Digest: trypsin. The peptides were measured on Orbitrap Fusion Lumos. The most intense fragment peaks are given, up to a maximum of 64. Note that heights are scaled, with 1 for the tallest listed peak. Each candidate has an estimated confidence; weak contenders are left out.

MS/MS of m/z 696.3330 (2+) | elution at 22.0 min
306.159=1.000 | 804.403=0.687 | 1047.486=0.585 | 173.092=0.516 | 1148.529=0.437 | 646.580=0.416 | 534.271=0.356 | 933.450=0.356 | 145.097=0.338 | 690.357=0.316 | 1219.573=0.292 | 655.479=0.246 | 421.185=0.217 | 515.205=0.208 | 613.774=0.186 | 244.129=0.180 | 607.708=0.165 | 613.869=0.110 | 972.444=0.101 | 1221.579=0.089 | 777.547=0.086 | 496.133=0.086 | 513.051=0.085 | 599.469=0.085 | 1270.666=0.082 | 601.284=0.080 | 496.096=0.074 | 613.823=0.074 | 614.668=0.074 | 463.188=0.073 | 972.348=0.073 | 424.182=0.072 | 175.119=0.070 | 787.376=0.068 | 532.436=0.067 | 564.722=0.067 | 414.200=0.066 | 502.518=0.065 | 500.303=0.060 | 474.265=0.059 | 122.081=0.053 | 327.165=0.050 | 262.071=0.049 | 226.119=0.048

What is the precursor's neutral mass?
From (m/z − 1.00728) × 2 we get 1390.651 Da.

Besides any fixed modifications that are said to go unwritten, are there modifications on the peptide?
No, none.

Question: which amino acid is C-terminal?
That is arginine (R).

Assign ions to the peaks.
145.097	a2
173.092	b2
175.119	y1
226.119	b3-H2O
244.129	b3
306.159	y2
327.165	b4-H2O
421.185	y3
534.271	y4
601.284	y11-H2O 2+
690.357	y6
787.376	y7-NH3
804.403	y7
933.450	y8
1047.486	y9
1148.529	y10
1219.573	y11

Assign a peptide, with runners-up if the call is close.
TAATNENGVLDMR (prob. 0.99)

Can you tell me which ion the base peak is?
The ion y2 gives the peak at m/z 306.159; it corresponds to the last 2 residues (MR), charge 1+.